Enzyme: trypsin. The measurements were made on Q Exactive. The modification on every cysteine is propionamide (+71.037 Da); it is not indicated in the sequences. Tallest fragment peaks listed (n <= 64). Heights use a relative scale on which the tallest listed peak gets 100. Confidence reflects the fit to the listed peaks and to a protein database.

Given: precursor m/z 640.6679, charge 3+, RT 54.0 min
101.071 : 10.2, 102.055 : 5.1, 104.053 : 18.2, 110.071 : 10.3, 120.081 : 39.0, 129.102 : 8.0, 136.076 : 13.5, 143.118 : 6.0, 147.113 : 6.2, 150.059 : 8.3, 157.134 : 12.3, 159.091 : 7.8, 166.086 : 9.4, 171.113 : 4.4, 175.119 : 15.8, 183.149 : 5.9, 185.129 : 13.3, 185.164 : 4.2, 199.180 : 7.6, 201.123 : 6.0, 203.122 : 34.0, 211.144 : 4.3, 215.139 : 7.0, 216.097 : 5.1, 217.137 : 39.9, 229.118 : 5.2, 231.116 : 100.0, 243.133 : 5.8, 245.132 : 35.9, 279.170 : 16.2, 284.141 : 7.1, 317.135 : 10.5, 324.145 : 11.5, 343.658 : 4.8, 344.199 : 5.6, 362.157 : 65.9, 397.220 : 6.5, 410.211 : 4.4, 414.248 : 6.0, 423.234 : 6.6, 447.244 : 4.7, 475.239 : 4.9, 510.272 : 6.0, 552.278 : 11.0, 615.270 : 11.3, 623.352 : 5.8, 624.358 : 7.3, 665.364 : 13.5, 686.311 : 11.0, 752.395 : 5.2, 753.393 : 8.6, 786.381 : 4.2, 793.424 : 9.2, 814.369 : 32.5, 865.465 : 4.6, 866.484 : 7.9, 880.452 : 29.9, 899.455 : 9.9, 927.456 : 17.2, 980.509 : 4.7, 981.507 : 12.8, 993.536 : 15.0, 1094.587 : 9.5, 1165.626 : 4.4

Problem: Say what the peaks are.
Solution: y1+ at 175.119, y3+ at 423.234, y4+ at 552.278, y5+ at 665.364, y6+ at 793.424, y6++ at 397.220, y7+ at 880.452, y8+ at 993.536, b5+ at 615.270, b6+ at 686.311, b6++ at 343.658, b7+ at 814.369, b8+ at 927.456, a8+ at 899.455, Q immonium at 101.071, E immonium at 102.055, F immonium at 120.081

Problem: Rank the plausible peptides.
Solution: DRDEVAQILSQIEFTR - 0.99

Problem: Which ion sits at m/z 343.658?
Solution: The signal at m/z 343.658 corresponds to b6++, namely the first 6 residues (DRDEVA), charge 2+.

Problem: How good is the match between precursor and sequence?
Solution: Theoretical m/z 640.6656; mass error +3.7 ppm.